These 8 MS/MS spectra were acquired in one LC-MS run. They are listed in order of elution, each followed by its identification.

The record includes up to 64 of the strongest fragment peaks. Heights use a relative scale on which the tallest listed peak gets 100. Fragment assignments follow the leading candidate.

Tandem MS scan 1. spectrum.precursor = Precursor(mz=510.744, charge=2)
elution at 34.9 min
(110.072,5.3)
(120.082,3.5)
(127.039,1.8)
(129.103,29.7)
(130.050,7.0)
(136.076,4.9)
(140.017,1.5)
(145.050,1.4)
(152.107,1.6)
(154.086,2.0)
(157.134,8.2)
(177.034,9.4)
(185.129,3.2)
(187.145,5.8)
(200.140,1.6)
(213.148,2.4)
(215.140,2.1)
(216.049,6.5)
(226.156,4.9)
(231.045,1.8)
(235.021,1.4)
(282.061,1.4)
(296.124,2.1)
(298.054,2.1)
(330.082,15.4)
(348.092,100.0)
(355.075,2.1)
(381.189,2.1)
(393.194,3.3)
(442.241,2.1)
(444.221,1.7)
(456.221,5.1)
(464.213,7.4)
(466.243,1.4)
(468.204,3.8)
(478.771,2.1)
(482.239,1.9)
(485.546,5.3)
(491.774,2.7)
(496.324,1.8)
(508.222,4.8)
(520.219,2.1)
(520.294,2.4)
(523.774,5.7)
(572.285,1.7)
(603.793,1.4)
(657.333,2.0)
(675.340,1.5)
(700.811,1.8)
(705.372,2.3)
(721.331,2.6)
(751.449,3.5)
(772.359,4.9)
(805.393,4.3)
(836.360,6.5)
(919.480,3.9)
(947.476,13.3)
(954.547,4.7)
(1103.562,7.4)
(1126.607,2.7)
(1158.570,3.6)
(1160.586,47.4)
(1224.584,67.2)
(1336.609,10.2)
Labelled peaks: 157.13 a_2; 185.13 b_2; 393.19 y_3; 444.22 y_4-CH4SO; 508.22 y_4; 657.33 y_6-CH4SO; 721.33 y_6; 772.36 y_7-CH4SO; 836.36 y_7
Proposed peptide: ALDNVDARM[+15.9949]
P(correct): 90%
Mods: oxidation on M9
Monoisotopic mass: 1019.4706 Da
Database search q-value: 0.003
Organism: Homo sapiens
Stretches of unproven order: A1-L2, N4-V5, A7-M9

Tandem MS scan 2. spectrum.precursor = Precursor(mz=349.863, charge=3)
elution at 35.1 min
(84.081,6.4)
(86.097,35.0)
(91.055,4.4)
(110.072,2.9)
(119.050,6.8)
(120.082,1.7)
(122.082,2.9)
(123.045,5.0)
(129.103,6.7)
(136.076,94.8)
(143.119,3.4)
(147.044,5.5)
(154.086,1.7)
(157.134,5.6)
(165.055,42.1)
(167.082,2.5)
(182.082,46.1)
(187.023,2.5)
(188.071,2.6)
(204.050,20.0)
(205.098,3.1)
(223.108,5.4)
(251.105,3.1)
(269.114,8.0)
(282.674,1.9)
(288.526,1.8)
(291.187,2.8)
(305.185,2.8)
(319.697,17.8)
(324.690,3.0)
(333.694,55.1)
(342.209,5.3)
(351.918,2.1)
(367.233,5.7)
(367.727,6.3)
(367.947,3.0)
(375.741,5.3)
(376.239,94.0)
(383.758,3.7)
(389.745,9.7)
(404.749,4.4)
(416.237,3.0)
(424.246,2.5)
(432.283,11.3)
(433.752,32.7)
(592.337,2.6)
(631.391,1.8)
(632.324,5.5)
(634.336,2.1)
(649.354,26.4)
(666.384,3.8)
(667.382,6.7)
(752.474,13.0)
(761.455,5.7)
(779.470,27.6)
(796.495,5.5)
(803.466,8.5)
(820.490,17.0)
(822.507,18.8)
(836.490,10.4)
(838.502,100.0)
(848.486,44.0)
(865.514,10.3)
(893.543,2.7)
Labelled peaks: 86.10 L/I immonium; 136.08 Y immonium; 182.08 y_1; 251.11 y_2-H2O; 269.11 y_2; 305.19 b_5²⁺; 324.69 b_6-H2O²⁺; 333.69 b_6²⁺; 424.25 b_3-NH3; 433.75 b_8²⁺; 592.34 b_5-NH3; 649.35 b_6-NH3; 666.38 b_6; 761.46 b_7-H2O; 779.47 b_7; 848.49 b_8-H2O
Proposed peptide: QRRPAGISY
P(correct): 98%
Mods: none
Monoisotopic mass: 1046.5621 Da
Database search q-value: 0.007
Organism: Homo sapiens
Stretches of unproven order: Q1-A5

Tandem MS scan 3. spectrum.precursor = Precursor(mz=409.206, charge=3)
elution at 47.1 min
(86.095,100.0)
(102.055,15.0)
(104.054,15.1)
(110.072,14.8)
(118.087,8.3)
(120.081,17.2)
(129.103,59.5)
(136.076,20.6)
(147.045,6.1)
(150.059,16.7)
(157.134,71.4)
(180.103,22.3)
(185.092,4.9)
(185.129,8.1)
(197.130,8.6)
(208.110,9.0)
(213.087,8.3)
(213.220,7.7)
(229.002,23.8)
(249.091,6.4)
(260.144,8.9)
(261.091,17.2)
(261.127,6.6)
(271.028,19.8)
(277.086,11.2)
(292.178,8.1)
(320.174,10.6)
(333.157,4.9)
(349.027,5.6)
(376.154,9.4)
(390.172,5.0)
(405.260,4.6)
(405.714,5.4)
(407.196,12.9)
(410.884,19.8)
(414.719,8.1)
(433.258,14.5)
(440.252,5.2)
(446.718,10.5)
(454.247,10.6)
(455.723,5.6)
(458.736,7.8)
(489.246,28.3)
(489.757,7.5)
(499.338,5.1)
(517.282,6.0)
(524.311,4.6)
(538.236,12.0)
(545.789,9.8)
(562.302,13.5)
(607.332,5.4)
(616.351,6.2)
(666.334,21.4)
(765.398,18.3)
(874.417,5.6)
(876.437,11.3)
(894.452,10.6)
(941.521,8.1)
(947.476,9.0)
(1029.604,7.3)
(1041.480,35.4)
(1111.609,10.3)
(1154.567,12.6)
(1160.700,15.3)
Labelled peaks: 86.10 L/I immonium; 102.06 E immonium; 104.05 M immonium; 150.06 y_1; 157.13 a_2; 185.13 b_2; 249.09 internal M[+15.9949]E-CO; 260.14 internal KM; 261.09 y_2-H2O; 261.13 internal LM[+15.9949]; 277.09 internal M[+15.9949]E; 376.15 internal M[+15.9949]EV; 390.17 y_3-NH3; 407.20 y_3; 517.28 internal KMKE; 538.24 y_4; 666.33 y_5; 765.40 y_6; 876.44 y_7-H2O; 894.45 y_7; 1041.48 y_8; 1154.57 y_9
Proposed peptide: ALM[+15.9949]EVKMKEM
P(correct): 99%
Mods: oxidation on M3
Monoisotopic mass: 1224.5916 Da
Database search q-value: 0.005
Organism: Homo sapiens
Stretches of unproven order: K8-E9

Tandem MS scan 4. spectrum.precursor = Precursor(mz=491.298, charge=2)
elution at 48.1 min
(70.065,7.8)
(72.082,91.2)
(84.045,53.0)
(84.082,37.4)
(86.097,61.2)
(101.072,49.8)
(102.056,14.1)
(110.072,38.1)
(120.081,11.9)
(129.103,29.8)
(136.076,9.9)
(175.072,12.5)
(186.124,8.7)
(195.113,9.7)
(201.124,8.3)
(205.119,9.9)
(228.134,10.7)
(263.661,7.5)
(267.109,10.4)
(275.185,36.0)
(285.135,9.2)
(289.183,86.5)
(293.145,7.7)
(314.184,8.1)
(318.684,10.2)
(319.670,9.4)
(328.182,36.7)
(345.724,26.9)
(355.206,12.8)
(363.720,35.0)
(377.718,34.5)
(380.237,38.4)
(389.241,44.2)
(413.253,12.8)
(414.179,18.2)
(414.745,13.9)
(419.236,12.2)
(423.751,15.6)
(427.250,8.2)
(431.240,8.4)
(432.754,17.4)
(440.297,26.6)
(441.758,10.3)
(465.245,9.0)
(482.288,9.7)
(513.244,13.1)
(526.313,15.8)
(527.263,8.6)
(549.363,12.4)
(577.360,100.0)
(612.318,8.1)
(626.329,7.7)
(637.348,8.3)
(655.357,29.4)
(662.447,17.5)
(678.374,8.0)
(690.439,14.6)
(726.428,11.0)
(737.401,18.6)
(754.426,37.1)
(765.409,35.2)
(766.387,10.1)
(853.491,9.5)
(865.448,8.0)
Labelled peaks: 72.08 V immonium; 86.10 L/I immonium; 110.07 H immonium; 175.07 internal SS; 201.12 internal LS; 205.12 y_2; 289.18 b_5²⁺; 345.72 b_6²⁺; 380.24 b_7-H2O²⁺; 389.24 b_7²⁺; 413.25 y_8²⁺; 423.75 b_8-H2O²⁺; 432.75 b_8²⁺; 440.30 b_4; 482.29 precursor-H2O²⁺; 549.36 a_5; 577.36 b_5; 662.45 a_6; 690.44 b_6
Proposed peptide: RILGHLSSV
P(correct): 98%
Mods: none
Monoisotopic mass: 980.5767 Da
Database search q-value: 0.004
Stretches of unproven order: I2-G4

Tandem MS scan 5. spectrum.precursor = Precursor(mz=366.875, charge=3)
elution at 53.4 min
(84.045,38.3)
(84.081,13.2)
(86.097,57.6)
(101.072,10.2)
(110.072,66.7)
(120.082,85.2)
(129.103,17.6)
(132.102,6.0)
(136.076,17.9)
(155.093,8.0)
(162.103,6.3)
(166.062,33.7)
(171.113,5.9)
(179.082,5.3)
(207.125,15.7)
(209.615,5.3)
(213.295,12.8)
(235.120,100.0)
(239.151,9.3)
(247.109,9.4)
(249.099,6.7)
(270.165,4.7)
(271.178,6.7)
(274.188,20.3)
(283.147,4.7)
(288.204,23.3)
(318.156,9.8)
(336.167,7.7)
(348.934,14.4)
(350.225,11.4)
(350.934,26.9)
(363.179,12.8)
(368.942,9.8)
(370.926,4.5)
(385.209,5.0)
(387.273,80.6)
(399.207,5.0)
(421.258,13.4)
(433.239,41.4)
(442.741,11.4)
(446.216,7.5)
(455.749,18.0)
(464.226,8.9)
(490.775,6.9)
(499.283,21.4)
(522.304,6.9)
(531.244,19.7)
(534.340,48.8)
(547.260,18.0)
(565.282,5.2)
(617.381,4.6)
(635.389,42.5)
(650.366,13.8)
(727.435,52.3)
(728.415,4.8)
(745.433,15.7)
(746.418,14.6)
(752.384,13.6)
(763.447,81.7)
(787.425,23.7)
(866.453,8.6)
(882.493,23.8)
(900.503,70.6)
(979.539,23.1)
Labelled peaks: 84.05 Q-NH3 immonium; 86.10 L/I immonium; 101.07 Q immonium; 110.07 H immonium; 120.08 F immonium; 132.10 y_1; 171.11 a_2; 207.13 internal PH-CO; 235.12 internal PH; 271.18 y_2-NH3; 288.20 y_2; 318.16 b_3-H2O; 336.17 b_3; 363.18 internal PHQ; 387.27 y_3; 446.22 b_4-H2O; 464.23 b_4; 490.78 y_8-NH3²⁺; 499.28 y_8²⁺; 534.34 y_4; 547.26 b_5-H2O; 617.38 y_5-H2O; 635.39 y_5; 745.43 y_6-H2O; 746.42 y_6-NH3; 763.45 y_6; 882.49 y_7-H2O; 900.50 y_7
Proposed peptide: TPHQTFVRL
P(correct): 99%
Mods: none
Monoisotopic mass: 1097.5982 Da
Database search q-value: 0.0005
Organism: Homo sapiens
Stretches of unproven order: none

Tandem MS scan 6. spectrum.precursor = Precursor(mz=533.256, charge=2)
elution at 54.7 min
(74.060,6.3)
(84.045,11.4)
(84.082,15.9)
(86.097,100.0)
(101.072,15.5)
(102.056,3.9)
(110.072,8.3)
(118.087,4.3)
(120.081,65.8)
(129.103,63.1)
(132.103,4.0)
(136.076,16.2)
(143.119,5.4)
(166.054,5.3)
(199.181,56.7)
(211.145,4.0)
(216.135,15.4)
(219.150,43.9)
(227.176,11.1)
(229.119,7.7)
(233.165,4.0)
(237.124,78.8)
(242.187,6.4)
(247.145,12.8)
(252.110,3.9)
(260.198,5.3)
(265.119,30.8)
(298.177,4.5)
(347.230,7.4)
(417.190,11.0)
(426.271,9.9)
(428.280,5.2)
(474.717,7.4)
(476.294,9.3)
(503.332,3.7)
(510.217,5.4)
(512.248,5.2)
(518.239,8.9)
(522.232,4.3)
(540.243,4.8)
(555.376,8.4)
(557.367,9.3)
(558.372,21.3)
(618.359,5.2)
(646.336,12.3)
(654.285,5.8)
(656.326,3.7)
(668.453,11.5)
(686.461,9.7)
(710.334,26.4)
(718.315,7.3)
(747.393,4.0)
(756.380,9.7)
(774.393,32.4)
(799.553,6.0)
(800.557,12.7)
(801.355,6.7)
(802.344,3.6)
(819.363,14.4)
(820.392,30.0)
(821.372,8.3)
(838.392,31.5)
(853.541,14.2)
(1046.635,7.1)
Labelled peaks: 74.06 T immonium; 84.05 E-H2O immonium; 102.06 E immonium; 110.07 H immonium; 120.08 F immonium; 219.15 a_2; 247.15 b_2; 417.19 y_3; 474.72 y_8-H2O²⁺; 518.24 y_4; 718.32 y_6; 801.36 y_7-H2O; 802.34 y_7-NH3; 819.36 y_7
Proposed peptide: VFTAETHNF
P(correct): 95%
Mods: none
Monoisotopic mass: 1064.4927 Da
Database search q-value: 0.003
Organism: Homo sapiens
Stretches of unproven order: V1-F2, A4-E5, H7-F9

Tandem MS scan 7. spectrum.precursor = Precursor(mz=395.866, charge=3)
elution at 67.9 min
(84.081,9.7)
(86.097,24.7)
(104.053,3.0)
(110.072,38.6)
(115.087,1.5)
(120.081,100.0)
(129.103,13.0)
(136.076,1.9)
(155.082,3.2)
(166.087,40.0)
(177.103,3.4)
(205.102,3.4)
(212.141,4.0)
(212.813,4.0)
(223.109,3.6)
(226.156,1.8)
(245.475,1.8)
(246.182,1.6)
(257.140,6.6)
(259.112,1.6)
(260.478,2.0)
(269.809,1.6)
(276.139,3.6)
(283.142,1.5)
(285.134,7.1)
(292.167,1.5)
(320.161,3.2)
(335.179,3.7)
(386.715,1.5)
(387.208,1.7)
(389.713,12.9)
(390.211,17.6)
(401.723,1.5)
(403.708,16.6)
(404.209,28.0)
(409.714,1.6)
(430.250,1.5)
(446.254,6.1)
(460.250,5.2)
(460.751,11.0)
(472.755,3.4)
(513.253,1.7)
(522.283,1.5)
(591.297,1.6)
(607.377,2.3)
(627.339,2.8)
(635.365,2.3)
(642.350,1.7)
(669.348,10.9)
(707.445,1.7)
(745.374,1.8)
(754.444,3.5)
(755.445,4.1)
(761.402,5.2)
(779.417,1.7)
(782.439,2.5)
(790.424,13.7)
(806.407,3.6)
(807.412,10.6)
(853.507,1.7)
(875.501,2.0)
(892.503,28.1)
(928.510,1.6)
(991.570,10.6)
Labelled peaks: 84.08 K-NH3 immonium; 104.05 M immonium; 120.08 F immonium; 166.09 y_1; 212.14 b_2-CH4SO; 223.11 y_2; 259.11 b_2-NH3; 276.14 b_2; 320.16 y_3; 591.30 internal PKFSM
Proposed peptide: KM[+15.9949]PKFSMPGF
P(correct): 85%
Mods: oxidation on M2
Monoisotopic mass: 1184.5722 Da
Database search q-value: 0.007
Organism: Homo sapiens
Stretches of unproven order: K1-M2, P3-M7

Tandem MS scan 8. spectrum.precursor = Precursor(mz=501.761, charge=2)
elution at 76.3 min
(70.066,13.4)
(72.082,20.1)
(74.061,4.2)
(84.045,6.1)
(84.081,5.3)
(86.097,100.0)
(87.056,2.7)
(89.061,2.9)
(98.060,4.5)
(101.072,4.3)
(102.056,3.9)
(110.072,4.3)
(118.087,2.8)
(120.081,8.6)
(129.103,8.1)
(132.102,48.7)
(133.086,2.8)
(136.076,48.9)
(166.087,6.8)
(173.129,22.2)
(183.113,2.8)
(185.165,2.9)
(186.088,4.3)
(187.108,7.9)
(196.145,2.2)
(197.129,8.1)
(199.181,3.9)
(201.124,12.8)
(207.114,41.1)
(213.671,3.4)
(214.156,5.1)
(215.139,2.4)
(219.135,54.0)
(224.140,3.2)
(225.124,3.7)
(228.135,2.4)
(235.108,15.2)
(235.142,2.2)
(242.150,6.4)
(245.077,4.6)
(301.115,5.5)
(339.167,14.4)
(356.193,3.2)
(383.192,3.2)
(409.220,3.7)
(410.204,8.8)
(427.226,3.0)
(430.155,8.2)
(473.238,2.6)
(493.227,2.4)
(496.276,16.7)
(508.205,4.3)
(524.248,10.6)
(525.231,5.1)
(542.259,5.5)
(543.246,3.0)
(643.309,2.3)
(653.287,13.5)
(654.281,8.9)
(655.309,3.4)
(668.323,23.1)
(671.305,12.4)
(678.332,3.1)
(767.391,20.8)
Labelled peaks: 84.05 E-H2O immonium; 86.10 L/I immonium; 87.06 N immonium; 101.07 a_1; 102.06 E immonium; 132.10 y_1; 186.09 internal NA; 201.12 y_2-H2O; 214.16 a_2; 219.14 y_2; 224.14 b_2-H2O; 225.12 b_2-NH3; 228.14 internal LN; 242.15 b_2; 245.08 internal DE; 301.12 internal NAD; 339.17 b_3-NH3; 356.19 b_3; 409.22 b_4-H2O; 410.20 b_4-NH3; 427.23 b_4; 430.16 internal NADE; 524.25 b_5-H2O; 525.23 b_5-NH3; 542.26 b_5; 643.31 a_6; 653.29 b_6-H2O; 654.28 b_6-NH3; 671.31 b_6
Proposed peptide: QLNADEISL
P(correct): 99%
Mods: none
Monoisotopic mass: 1001.5029 Da
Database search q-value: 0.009
Organism: Homo sapiens
Stretches of unproven order: Q1-L2

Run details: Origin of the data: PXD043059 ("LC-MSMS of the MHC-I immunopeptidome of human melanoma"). Material from Homo sapiens was analysed. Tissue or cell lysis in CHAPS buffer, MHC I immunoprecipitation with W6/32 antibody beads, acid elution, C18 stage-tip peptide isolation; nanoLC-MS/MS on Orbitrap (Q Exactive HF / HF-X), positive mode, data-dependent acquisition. Sample details: extract: MHC class I immunoprecipitated peptides. Protease treatment was omitted before the peptides were measured.